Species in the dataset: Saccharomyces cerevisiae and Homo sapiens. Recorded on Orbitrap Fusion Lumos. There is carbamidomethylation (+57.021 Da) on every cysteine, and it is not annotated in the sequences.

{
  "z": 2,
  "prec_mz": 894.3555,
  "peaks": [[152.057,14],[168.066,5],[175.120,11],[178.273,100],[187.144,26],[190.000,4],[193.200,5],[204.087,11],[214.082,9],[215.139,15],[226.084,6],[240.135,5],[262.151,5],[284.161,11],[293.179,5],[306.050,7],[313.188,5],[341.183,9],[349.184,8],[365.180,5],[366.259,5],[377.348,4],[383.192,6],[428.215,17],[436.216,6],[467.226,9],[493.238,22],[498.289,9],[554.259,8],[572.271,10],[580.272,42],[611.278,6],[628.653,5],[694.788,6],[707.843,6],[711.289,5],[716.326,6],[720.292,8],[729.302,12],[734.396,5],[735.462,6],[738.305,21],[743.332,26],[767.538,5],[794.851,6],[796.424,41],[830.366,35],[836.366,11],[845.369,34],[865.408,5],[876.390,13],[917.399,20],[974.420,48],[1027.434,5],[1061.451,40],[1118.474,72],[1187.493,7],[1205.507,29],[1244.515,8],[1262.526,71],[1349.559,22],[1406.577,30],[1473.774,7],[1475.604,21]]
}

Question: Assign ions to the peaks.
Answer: y1 +R at 175.120; y2 +S at 262.151; y3 +S at 349.184; y4 +S at 436.216; y5 +G at 493.238; y6 +S at 580.272; y7 +Y at 743.332; y8 +S at 830.366; y9 +S at 917.399; y10 +G at 974.420; y11 +S at 1061.451; y12 +G at 1118.474; y13 +S at 1205.507; y14 +G at 1262.526; y15 +S at 1349.559; y16 +G at 1406.577; b2 +TL at 215.139; y13-18 at 1187.493; y14-18 at 1244.515; y16-18^2+ at 694.788; y17-98 at 1475.604; y17-98^2+ at 738.305; y18-98^2+ at 794.851; b3-98 at 284.161; b4-98 at 341.183; b5-98 at 428.215; b7-98 at 572.271; b9-98 at 716.326; a2 at 187.144; parent-98^2+ at 845.369

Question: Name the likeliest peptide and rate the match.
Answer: TLS(+79.97)GSGSGSGSSYSGSSSR, probability 98%

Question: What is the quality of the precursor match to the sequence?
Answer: Theoretical m/z = 894.3576, thus error = -2.4 ppm.

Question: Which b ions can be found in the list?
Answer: b2.

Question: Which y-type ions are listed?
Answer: y1, y2, y3, y4, y5, y6, y7, y8, y9, y10, y11, y12, y13, y14, y15 and y16.

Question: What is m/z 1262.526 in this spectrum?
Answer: It is y14 at m/z 1262.526: the last 14 residues (GSGSGSSYSGSSSR), charge 1+.